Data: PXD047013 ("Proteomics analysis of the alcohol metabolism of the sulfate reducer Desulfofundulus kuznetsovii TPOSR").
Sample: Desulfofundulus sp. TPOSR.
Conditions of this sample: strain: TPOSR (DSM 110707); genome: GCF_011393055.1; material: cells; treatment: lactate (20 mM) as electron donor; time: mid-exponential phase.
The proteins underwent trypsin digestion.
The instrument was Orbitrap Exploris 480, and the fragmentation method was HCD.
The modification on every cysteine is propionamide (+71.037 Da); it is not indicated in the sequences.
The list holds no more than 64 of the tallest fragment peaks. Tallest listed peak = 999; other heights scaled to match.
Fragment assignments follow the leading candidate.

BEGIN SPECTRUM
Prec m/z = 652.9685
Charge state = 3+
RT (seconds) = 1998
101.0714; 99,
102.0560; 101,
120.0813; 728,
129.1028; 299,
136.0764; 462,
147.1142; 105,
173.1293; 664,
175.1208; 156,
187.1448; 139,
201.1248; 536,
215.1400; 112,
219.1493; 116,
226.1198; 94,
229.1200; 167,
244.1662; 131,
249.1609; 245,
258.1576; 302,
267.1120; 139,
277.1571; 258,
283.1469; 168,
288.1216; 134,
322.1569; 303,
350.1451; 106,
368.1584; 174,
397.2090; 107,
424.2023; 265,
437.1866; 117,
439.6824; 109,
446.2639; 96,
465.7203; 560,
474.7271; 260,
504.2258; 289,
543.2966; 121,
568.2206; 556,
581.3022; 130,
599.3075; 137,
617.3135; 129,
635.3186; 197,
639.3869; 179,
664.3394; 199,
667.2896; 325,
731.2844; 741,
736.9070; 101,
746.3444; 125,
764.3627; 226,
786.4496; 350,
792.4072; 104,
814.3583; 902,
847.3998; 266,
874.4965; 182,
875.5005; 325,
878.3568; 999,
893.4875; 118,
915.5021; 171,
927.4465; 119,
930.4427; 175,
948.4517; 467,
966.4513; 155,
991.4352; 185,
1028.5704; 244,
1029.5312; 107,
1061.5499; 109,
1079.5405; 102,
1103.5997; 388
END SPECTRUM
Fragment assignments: y1 +R = 175.12, y2 +M(ox) = 322.16, y3 +D = 437.19, y4 +M = 568.22, y5 +Y = 731.28, y6 +F = 878.36, y6^2 = 439.68, y7 +I = 991.44, b2 +EH = 267.11, b3 +T = 368.16, b6 +PGL = 635.32, b7 +E = 764.36, b9 +TT = 966.45, b10 +I = 1079.54, y2-CH4SO = 258.16, y5-CH4SO = 667.29, y6-CH4SO = 814.36, y7-CH4SO = 927.45, b3-H2O = 350.15, b5-H2O = 504.23, b6-H2O = 617.31, b7-H2O = 746.34, b8-H2O = 847.40, b8-H2O^2 = 424.20, b9-H2O = 948.45, b9-H2O^2 = 474.73, a1 = 102.06, int(TI-CO) = 187.14, int(TI) = 215.14, int(PGLE) = 397.21, int(PGLETT) = 599.31, imm F = 120.08, imm Y = 136.08
Sequence: EHTPGLETTIFYMDM(ox)R - 0.99
Molecular formula: C85H129N21O28S2
Theoretical neutral mass: 1955.8757 Da
Intensity explained: 59%
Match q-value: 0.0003
Protein: 4Fe-4S dicluster domain-containing protein (SAMN02745219_03545, A0A1M6MWH4)
Location: 281-296
Order taken from the database: E1-H2, P4-L6